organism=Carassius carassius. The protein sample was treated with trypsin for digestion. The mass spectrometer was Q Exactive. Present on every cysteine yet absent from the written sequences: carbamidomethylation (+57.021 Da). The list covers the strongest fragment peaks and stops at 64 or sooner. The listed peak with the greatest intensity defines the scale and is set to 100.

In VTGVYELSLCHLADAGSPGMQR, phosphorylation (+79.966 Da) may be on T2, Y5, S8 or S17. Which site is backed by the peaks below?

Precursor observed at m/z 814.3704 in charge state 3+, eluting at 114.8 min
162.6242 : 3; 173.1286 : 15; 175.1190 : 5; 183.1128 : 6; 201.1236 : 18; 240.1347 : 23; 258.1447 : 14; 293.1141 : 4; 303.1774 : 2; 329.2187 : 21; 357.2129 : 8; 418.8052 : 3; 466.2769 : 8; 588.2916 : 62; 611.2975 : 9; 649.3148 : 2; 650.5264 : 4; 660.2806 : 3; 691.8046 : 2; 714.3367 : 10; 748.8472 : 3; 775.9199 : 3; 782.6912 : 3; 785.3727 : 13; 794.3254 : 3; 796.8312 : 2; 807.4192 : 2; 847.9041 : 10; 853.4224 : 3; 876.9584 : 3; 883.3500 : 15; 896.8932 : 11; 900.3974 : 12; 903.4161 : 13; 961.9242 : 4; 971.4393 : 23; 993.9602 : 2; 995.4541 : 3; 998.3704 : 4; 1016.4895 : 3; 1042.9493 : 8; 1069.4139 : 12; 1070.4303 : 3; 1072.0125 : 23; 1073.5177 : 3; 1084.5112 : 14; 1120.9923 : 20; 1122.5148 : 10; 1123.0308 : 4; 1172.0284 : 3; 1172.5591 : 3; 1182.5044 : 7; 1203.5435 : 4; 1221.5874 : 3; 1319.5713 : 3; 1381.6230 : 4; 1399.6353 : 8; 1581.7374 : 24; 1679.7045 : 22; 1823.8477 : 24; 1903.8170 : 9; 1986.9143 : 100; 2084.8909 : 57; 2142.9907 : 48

The site is S17: VTGVYELSLCHLADAGS[Phospho]PGMQR. Placement on S17 fits y8 at 883.3500, y10 at 1069.4139 and y11 at 1182.5044; placement on S8 does not. Take y8 at 883.3500, y10 at 1069.4139 and y15 at 1679.7045: this evidence fits S17 and not Y5. Agreement with y20 2+ at 1120.9923, y15 at 1679.7045 and y18 at 2084.8909 is found for S17 but not for T2.

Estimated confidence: very high
Fragment assignments: a2 (173.1286), y1 (175.1190), b2-H2O (183.1128), b2 (201.1236), b3-H2O (240.1347), b3 (258.1447), int. YE (293.1141), y2 (303.1774), a4 (329.2187), b4 (357.2129), y5 (588.2916), y12-H3PO4 2+ (611.2975), b6 (649.3148), y12 2+ (660.2806), y7-H3PO4 (714.3367), y8-H3PO4 (785.3727), y14 2+ (796.8312), y16-H3PO4 2+ (847.9041), y8 (883.3500), y16 2+ (896.8932), y9-H3PO4 (900.3974), y10-H3PO4 (971.4393), y18-H3PO4 2+ (993.9602), y9 (998.3704), y18 2+ (1042.9493), y10 (1069.4139), y20-H3PO4 2+ (1072.0125), y11-H3PO4 (1084.5112), y20 2+ (1120.9923), y11 (1182.5044), y12-H3PO4 (1221.5874), y13-H3PO4 (1381.6230), y15-H3PO4 (1581.7374), y15 (1679.7045), y17-H3PO4 (1823.8477), y17-H2O (1903.8170), y18-H3PO4 (1986.9143), y18 (2084.8909), y20-H3PO4 (2142.9907)